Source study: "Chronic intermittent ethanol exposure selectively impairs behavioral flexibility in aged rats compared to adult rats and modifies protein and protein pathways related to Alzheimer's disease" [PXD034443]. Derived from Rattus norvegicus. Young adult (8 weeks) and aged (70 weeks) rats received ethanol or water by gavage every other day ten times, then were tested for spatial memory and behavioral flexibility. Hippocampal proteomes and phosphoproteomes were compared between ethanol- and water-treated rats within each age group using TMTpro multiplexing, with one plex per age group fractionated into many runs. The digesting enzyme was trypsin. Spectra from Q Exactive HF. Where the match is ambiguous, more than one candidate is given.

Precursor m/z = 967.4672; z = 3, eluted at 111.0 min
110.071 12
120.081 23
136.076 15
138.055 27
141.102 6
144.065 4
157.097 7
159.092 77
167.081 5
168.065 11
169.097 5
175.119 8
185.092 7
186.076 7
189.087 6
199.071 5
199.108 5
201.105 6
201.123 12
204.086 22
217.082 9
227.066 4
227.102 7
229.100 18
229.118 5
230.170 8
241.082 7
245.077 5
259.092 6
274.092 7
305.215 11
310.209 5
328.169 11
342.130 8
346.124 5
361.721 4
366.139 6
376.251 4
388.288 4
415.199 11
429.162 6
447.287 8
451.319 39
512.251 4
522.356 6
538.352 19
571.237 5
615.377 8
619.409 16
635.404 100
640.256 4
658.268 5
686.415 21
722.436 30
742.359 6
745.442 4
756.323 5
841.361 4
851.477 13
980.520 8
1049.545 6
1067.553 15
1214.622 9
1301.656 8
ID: DLWPMVSPEDTQSLSFSEESPSK[TMTpro] - 99%
PTMs: a TMTpro tag on K23 | Error: +1.4 ppm | Matched intensity: 70% | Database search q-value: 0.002 | Order not fixed by the main ion series: D1-L2, M5-V6, S7-L14
Explained peaks: immonium F (120.08) | internal SP-CO (157.10) | immonium W (159.09) | internal SP-H2O (167.08) | internal SP (185.09) | internal DT-CO (189.09) | internal DT-H2O (199.07) | internal PE-CO (199.11) | internal PM-CO (201.11) | a2 (201.12) | internal DT (217.08) | internal ED-H2O (227.07) | internal PE (227.10) | internal PM (229.10) | b2 (229.12) | internal EE-H2O (241.08) | internal ED (245.08) | internal EE (259.09) | cleaved tag (305.22) | internal PMV (328.17) | internal PED (342.13) | internal EDT (346.12) | y4^2 (361.72) | b3 (415.20) | internal SPED (429.16) | y1 (451.32) | b4 (512.25) | y2 (538.35) | internal PEDTQ (571.24) | y3 (635.40) | internal PEDTQS (658.27) | y4 (722.44) | b6 (742.36) | y5 (851.48) | y6 (980.52) | y7-H2O (1049.55) | y7 (1067.55) | y8 (1214.62) | y9 (1301.66)